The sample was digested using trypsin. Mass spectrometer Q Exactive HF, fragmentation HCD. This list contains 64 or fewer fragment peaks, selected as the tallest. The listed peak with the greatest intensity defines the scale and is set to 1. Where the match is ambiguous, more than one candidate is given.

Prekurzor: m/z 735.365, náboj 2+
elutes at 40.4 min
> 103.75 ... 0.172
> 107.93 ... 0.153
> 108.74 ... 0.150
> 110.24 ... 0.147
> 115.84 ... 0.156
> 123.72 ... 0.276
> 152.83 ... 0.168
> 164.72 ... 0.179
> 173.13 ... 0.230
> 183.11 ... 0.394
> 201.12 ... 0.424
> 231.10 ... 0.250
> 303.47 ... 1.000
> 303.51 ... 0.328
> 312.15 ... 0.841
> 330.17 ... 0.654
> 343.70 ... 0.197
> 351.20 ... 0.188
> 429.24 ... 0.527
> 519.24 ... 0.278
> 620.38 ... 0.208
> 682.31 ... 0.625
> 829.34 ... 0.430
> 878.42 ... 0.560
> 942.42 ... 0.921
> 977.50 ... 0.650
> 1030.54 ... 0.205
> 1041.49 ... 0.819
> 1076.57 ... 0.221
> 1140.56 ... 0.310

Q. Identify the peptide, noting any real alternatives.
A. {"VTEVVIM(+15.99)YDQEK": "99%"}

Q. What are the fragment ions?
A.
519.24 → y4
682.31 → y5 +Y
829.34 → y6 +M(+15.99)
942.42 → y7 +I
1041.49 → y8 +V
1140.56 → y9 +V
201.12 → b2 +VT
330.17 → b3 +E
429.24 → b4 +V
878.42 → y7-CH4SO
977.50 → y8-CH4SO
1076.57 → y9-CH4SO
183.11 → b2-H2O
312.15 → b3-H2O
173.13 → a2

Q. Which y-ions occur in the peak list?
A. y4, y5, y6, y7, y8 and y9.